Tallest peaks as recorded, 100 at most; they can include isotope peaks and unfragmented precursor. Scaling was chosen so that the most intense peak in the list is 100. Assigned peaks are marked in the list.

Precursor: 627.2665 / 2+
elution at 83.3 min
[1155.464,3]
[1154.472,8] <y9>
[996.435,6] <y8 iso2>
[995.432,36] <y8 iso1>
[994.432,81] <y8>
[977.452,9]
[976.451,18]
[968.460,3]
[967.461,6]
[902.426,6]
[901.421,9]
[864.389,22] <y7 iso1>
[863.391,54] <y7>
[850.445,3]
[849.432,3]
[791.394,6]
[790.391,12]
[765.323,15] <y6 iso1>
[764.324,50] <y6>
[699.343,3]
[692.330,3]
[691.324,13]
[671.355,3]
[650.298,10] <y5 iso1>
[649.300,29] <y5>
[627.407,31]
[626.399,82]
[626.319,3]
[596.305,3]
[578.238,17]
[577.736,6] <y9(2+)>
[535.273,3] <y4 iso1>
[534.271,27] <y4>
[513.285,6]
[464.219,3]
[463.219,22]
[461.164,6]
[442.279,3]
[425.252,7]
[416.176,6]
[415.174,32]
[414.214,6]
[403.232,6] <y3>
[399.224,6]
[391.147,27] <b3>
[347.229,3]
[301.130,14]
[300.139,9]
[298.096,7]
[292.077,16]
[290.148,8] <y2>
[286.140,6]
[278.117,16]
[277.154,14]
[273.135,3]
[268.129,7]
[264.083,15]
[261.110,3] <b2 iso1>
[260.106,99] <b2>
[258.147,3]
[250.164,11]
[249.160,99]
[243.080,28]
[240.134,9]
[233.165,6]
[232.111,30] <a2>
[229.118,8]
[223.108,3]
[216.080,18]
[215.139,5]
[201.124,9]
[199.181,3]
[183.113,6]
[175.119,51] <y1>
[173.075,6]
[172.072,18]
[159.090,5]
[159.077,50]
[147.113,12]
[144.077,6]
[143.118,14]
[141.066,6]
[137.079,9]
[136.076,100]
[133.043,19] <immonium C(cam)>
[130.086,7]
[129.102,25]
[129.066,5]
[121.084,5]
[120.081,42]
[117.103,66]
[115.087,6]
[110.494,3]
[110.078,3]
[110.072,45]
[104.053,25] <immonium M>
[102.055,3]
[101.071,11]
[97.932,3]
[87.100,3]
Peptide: VC[+57.0215]MVDDMLDR
Estimated confidence: probable, 90%
Mods: carbamidomethylation on C2
Source protein: Bifunctional purine biosynthesis protein ATIC (NEMVEDRAFT_v1g170139, A7SFU6)
Location: 289-298
Taxon: Nematostella vectensis
Residues whose order the peaks leave open: none

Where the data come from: Biological source: Nematostella vectensis. Protein cleavage by trypsin. Acquisition: HCD on Q Exactive.